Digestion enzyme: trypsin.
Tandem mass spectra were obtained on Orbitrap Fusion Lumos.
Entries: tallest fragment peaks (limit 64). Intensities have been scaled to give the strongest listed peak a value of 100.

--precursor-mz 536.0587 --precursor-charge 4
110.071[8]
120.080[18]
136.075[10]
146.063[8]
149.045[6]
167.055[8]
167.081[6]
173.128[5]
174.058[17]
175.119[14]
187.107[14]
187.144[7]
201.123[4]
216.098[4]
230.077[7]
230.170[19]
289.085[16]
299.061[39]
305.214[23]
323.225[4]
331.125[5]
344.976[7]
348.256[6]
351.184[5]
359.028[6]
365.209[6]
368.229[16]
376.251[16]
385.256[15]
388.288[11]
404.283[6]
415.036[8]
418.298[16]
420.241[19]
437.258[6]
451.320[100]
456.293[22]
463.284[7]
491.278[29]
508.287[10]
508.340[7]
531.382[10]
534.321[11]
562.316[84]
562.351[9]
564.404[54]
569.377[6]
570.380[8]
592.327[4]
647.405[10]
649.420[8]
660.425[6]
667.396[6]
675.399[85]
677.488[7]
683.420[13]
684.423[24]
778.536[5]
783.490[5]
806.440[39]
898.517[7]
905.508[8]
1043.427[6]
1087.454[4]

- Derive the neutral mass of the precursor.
  Result 2140.206 Da; calc: (m/z − 1.00728) × 4.

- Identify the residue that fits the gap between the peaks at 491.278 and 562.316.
  The gap comes to 71.038. The residue that fits is alanine (A), residue mass 71.037.

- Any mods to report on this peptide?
  Yes: a TMTpro tag on the N-terminus and a TMTpro tag on K15.

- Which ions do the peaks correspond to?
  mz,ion
173.128,int VT-CO
201.123,int VT
216.098,int TN
230.077,int ND
305.214,cleaved tag
331.125,int TND
420.241,b1+
451.320,y1+
463.284,a2+
491.278,b2+
534.321,a3+
562.316,b3+
564.404,y2+
647.405,a4+
675.399,b4+
677.488,y3+
778.536,y4+
806.440,b5+
905.508,b6+

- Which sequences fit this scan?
  (tmtpro)-DAALMVTNDGATILK(tmtpro)
Confidence: firm, 99%
Also possible: none close

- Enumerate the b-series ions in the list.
  b1, b2, b3, b4, b5 and b6.

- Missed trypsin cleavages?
  None.

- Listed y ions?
  y1, y2, y3 and y4.